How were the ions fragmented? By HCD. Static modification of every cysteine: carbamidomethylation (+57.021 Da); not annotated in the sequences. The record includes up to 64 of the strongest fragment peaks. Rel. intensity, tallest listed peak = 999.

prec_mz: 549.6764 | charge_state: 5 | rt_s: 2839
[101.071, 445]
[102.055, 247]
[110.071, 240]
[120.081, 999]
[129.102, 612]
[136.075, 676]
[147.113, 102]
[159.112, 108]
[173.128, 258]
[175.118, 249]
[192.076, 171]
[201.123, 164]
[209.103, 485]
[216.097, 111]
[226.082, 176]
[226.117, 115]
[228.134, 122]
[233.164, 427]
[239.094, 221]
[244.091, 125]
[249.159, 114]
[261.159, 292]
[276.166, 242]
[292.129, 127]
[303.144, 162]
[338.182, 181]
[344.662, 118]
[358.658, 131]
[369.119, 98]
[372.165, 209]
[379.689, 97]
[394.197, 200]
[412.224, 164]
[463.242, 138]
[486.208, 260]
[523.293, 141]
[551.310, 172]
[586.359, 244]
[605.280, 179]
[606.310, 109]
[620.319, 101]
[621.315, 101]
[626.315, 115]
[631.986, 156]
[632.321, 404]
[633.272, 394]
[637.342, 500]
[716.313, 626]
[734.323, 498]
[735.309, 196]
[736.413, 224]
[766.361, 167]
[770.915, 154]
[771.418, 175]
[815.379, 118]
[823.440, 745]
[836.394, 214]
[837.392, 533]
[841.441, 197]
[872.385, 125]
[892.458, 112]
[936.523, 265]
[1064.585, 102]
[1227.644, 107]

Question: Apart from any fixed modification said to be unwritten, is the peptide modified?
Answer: No modification to report.

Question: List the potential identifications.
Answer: AHYGGFTVQNEANKYQISVNKYRG - 99%

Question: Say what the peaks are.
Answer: 101.071 (imm(Q)), 102.055 (imm(E)), 110.071 (imm(H)), 120.081 (imm(F)), 136.075 (imm(Y)), 173.128 (TV-CO internal), 201.123 (TV internal), 209.103 (b(2)+), 216.097 (NE-CO internal), 226.082 (NE-H2O internal), 228.134 (VQ internal), 244.091 (NE internal), 292.129 (YQ internal), 358.658 (b(7)-H2O++), 372.165 (b(3)+), 412.224 (y(7)++), 486.208 (b(5)+), 523.293 (y(4)+), 605.280 (a(6)+), 620.319 (y(5)-NH3+), 633.272 (b(6)+), 637.342 (y(5)+), 716.313 (b(7)-H2O+), 734.323 (b(7)+), 736.413 (y(6)+), 770.915 (y(13)++), 771.418 (y(13)++ M+1), 815.379 (b(8)-H2O+), 823.440 (y(7)+), 892.458 (y(15)++), 936.523 (y(8)+), 1064.585 (y(9)+), 1227.644 (y(10)+)

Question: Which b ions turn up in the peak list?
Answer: b2, b3, b5, b6 and b7.

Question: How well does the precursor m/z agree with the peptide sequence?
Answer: The calculated m/z equals 549.6766; accordingly, the error equals -0.4 ppm.